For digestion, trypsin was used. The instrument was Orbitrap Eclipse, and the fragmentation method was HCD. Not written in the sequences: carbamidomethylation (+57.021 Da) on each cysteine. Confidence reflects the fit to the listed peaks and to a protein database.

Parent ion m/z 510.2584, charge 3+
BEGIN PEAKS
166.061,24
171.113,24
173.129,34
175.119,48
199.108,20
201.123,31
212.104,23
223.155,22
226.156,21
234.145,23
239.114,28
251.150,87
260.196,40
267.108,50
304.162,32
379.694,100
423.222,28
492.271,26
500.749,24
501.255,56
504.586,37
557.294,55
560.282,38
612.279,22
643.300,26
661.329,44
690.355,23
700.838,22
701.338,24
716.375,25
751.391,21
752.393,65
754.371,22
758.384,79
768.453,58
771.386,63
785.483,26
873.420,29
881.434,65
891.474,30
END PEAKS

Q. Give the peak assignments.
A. y3 (423.222) | y4 (560.282) | y5 (661.329) | y6 (758.384) | y6^2+ (379.694) | y7 (873.420) | y12^2+ (700.838) | b2 (226.156) | b5 (557.294) | b7 (771.386) | y11-H2O^2+ (643.300) | b7-NH3 (754.371) | p-NH3^3+ (504.586) | internal PTHFE (612.279) | y12^2+ 13C (701.338)

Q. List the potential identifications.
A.
- KPTTEVDPTHFEK: 99%

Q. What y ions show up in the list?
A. y3, y4, y5, y6, y7 and y12.

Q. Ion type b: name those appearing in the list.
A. b2, b5 and b7.

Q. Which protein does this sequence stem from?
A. Tyrosine-protein kinase (Jak1, A0A8C2LLJ5), residues 858 to 870.

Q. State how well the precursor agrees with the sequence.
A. -2.3 ppm, based on a calculated m/z of 510.2596.